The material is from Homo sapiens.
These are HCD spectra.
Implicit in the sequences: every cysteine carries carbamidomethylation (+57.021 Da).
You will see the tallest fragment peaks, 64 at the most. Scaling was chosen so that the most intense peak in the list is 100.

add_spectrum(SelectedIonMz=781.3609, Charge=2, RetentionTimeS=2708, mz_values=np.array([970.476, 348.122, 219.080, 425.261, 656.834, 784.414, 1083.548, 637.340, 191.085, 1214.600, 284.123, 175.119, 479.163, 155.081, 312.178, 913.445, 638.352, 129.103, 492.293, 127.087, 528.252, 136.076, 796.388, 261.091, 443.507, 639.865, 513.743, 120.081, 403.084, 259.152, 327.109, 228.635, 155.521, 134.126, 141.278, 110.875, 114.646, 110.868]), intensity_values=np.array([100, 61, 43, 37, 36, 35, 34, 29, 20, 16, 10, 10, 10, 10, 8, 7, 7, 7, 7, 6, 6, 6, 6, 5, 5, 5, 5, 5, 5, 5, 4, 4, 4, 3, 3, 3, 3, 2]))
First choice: M[+15.9949]AEMIGEFPDLHR, 0.99
Modified residues: oxidation on M1
Chemical formula: C67H104N18O21S2
Calculated monoisotopic mass: 1560.7065 Da
Precursor error: +0.5 ppm
Share of listed intensity explained: 78%
Observed mass: 1560.707 Da
Order taken from the database: M1-A2, P9-D10
Fragment annotation:
970.48 → y8
348.12 → b3
219.08 → b2
425.26 → y3
784.41 → y6
1083.55 → y9
637.34 → y5
191.09 → a2
1214.60 → y10
284.12 → b3-CH4SO
175.12 → y1
479.16 → b4
155.08 → b2-CH4SO
312.18 → y2
913.45 → y7
528.25 → b5-CH4SO
261.09 → internal EM
120.08 → immonium F